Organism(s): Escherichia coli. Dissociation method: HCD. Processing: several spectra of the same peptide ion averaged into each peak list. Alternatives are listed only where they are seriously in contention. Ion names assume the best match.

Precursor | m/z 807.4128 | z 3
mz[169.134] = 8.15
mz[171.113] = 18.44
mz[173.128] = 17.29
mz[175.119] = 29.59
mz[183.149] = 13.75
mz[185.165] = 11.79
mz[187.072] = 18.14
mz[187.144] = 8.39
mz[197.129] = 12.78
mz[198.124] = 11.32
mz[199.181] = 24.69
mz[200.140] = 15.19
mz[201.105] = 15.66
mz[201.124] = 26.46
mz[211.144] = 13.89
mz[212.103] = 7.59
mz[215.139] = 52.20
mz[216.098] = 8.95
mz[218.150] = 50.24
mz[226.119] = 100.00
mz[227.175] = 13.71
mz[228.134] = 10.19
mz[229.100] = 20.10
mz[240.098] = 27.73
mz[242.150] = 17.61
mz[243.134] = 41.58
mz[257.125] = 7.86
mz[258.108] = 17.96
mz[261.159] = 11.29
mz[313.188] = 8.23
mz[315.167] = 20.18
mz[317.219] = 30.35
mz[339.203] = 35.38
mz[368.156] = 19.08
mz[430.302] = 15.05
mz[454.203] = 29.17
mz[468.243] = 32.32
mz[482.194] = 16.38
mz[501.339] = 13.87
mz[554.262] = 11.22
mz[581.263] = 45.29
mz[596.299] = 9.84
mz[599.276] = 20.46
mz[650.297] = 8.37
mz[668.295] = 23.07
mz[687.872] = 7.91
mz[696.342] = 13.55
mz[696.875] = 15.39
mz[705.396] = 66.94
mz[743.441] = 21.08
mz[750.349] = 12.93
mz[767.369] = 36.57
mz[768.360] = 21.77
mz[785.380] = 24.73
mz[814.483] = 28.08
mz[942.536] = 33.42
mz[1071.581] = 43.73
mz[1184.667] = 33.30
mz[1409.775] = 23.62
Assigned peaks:
int. VP-CO 169.134
int. VA 171.113
int. VP 197.129
int. PQ-CO 198.124
y2-H2O 200.140
y2-NH3 201.124
a2 212.103
int. LE-CO 215.139
y2 218.150
int. PQ 226.119
b2 240.098
int. QL 242.150
int. LE 243.134
int. QQ 257.125
int. EQ 258.108
int. QAL 313.188
y3 317.219
int. PQL 339.203
b3 368.156
y4 430.302
int. PQLE 468.243
y5 501.339
b5 581.263
int. PQLEQ 596.299
b6 668.295
y13-NH3++ 696.875
y13++ 705.396
y7 743.441
b7-NH3 750.349
b7 767.369
b7 isotope 768.360
y8 814.483
y9 942.536
y10 1071.581
y11 1184.667
y13 1409.775
Top candidate: E[-18.0106]QQNVSVPM[+15.9949]PQLEQANQALVAK (0.99)
Monoisotopic mass: 2419.2166 Da | Explained intensity: 73% | Bond coverage: 15 of 21 | From protein: Penicillin-binding protein 1A (mrcA, P02918) | Residues: 643-664